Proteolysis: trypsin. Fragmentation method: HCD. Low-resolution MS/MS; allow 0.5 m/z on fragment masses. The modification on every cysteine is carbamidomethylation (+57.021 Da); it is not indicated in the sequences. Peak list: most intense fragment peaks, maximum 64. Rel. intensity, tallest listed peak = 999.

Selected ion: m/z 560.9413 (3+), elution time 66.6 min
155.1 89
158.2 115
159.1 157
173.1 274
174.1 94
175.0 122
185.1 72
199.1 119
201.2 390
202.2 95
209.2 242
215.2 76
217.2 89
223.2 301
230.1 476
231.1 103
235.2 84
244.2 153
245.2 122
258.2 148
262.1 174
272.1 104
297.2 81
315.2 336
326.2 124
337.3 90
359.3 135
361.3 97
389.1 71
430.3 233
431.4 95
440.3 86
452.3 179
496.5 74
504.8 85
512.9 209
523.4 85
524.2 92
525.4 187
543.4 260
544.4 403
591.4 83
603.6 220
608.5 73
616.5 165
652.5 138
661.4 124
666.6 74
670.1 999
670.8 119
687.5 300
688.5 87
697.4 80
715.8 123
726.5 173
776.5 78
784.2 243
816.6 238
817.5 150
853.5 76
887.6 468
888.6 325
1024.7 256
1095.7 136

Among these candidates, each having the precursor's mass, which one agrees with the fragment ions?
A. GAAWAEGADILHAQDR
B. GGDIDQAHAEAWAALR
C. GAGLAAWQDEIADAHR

GGDIDQAHAEAWAALR, option B. A count of matched b and y ions gives 5 for A, 17 for B and 2 for C.

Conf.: 99%
Fragment ions:
y3	359.3
y5	616.5
y6	687.5
y7	816.6
y8	887.6
y9	1024.7
y9(2+)	512.9
y10	1095.7
y12(2+)	670.1
y13(2+)	726.5
y14(2+)	784.2
y14(3+)	523.4
b3	230.1
b14(2+)	697.4
y1-17	158.2
y11-18(2+)	603.6
b5-18	440.3
b8-18	776.5
y4 or a5	430.3
Imm-W	159.1
y6 isotope	688.5
y7 isotope	817.5
y8 isotope	888.6